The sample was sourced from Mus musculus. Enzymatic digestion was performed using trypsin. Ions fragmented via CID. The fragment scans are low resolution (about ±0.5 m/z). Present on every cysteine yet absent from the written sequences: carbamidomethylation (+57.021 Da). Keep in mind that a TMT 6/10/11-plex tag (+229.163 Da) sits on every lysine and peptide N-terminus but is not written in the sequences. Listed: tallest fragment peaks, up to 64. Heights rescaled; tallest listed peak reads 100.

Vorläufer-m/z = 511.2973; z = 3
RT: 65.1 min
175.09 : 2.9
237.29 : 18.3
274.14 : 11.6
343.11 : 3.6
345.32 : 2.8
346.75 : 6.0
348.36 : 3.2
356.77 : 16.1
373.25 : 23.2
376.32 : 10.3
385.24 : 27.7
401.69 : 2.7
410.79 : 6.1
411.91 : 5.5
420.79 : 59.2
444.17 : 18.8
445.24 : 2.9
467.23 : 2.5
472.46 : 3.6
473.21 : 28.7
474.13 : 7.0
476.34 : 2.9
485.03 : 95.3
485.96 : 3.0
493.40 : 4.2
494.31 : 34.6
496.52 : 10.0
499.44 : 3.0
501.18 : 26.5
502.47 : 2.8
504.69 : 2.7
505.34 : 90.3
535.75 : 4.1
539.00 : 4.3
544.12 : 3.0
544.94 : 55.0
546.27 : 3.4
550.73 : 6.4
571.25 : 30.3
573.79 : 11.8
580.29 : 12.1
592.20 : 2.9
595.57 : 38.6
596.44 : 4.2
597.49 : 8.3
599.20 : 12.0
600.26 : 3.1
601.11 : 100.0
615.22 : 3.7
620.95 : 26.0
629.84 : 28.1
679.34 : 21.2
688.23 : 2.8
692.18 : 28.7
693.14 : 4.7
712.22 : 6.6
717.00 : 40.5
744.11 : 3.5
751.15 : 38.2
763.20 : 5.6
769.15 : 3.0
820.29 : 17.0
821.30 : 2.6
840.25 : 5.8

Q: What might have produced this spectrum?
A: SPQGLGAFTAVVR (near certain)

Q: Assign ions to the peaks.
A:
175.09: y1
274.14: y2
373.25: y3
444.17: y4
692.18: y6
346.75: y6 2+
763.20: y7
820.29: y8
410.79: y8 2+
467.23: y9 2+
599.20: b4
712.22: b5
356.77: b5 2+
385.24: b6 2+
840.25: b7
420.79: b7 2+
494.31: b8 2+
544.94: b9 2+
580.29: b10 2+
629.84: b11 2+
679.34: b12 2+
376.32: b6-H2O 2+
620.95: b11-H2O 2+
571.25: b10-H2O 2+ or a4
505.34: precursor-H2O 3+
445.24: y4 M+1
600.26: b4 M+1
693.14: y6 M+1
821.30: y8 M+1

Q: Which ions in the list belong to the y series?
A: y1, y2, y3, y4, y6, y7, y8 and y9.

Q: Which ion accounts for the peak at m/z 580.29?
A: That's b10 2+ at m/z 580.29, in other words the first 10 residues (SPQGLGAFTA), charge 2+.